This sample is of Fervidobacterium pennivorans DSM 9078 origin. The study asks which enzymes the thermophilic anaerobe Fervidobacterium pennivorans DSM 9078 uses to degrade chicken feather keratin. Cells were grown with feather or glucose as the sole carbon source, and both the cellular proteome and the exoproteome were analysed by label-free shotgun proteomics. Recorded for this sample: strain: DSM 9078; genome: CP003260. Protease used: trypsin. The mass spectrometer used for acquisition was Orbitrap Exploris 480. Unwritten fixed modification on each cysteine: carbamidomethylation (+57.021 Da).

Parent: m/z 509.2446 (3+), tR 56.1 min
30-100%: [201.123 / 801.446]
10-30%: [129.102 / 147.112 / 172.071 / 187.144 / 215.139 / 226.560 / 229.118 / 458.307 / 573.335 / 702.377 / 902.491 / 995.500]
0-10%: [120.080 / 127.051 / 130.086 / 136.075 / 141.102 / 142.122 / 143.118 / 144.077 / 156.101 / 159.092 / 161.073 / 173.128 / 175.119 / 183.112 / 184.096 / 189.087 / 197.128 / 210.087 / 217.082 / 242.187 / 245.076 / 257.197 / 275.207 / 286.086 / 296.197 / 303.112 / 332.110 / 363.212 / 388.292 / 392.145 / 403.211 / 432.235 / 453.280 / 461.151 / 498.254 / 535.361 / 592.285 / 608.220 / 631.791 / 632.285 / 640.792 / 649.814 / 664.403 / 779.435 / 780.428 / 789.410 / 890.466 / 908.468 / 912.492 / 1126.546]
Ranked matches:
#1 DLNGMSEDEFLKK	99%
PTMs: none
Backbone bonds with an ion: 11 of 12
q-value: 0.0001
Precursor neutral mass: 1524.712 Da
Residues the ladder does not order: D1-L2
Identified fragments: y(1) (147.112), y(2) (275.207), y(3) (388.292), y(4) (535.361), y(5) (664.403), y(6) (779.435), y(7) (908.468), y(8) (995.500), y(8)++ (498.254), y(9) (1126.546), y(10)++ (592.285), b(2) (229.118), y(1)-H2O (129.102), y(1)-NH3 (130.086), y(2)-H2O (257.197), y(7)-H2O (890.466), y(11)-NH3++ (640.792), a(2) (201.123), internal-NG-CO (144.077), internal-NG (172.071), internal-SE-CO (189.087), internal-SE (217.082), internal-LK (242.187), internal-ED (245.076), internal-NGM (303.112), internal-SED (332.110), internal-DEF (392.145), internal-SEDE (461.151), immonium F (120.080)